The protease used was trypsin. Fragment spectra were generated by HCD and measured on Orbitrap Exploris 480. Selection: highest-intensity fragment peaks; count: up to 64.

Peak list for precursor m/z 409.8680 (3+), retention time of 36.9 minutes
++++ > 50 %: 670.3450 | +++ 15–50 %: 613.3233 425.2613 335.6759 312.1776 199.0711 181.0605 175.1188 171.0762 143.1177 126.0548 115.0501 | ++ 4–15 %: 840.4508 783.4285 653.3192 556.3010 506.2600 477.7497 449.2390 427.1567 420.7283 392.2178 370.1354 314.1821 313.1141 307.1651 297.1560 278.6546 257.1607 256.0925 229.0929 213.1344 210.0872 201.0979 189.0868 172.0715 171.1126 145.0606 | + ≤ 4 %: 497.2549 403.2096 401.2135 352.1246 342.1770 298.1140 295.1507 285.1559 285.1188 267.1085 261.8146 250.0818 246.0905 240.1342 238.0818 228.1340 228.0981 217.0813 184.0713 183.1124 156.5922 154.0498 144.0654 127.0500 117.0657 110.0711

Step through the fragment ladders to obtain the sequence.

A neutral mass of 1226.582 Da follows from the precursor at m/z 409.8680 with charge 3+.

y ladder, starting at 19.018 for water plus a proton, read from the C-terminus:
y1 175.1188: +156.1010 = R
y2 312.1776: +137.0588 = H
y3 425.2613: +113.0837 = L/I
y4 556.3010: +131.0397 = M
y5 613.3233: +57.0223 = G
y6 670.3450: +57.0217 = G
y7 783.4285: +113.0835 = L/I
y8 840.4508: +57.0223 = G
What is left from the last y ion to MH+: 387.14 = residues left unassigned

So far the sequence reads [gap 387.14]GLGGMLHR, with masses in place of the unread parts. L is written for L/I.

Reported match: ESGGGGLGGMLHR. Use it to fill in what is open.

ESGGG accounts for the 387.14 gap (calc. 387.139).
The whole peptide comes to 1226.583 Da, against 1226.582 measured.

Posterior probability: 0.99
Assigned peaks:
| m/z | ion |
|---|---|
| 670.3450 | y6 |
| 335.6759 | y6 2+ |
| 312.1776 | y2 |
| 613.3233 | y5 |
| 425.2613 | y3 |
| 175.1188 | y1 |
| 199.0711 | b2-H2O |
| 143.1177 | int GL-CO |
| 115.0501 | int GG |
| 392.2178 | y7 2+ |
| 449.2390 | y9 2+ |
| 229.0929 | int GGGG |
| 420.7283 | y8 2+ |
| 189.0868 | a2 |
| 556.3010 | y4 |
| 477.7497 | y10 2+ |
| 307.1651 | y5 2+ |
| 172.0715 | int GGG |
| 506.2600 | y11 2+ |
| 783.4285 | y7 |
| 171.1126 | int GL |
| 145.0606 | int SG |
| 427.1567 | b6-H2O |
| 313.1141 | b4-H2O |
| 840.4508 | y8 |
| 213.1344 | y3 2+ |
| 653.3192 | y6-NH3 |
| 278.6546 | y4 2+ |
| 256.0925 | b3-H2O |
| 370.1354 | b5-H2O |
| 127.0500 | int SG-H2O |
| 117.0657 | int SG-CO |
| 217.0813 | b2 |
| 110.0711 | Imm-H |
| 228.1340 | int GGL |
| 295.1507 | y2-NH3 |
| 246.0905 | int GGM |
| 156.5922 | y2 2+ |
| 285.1559 | int GGGL |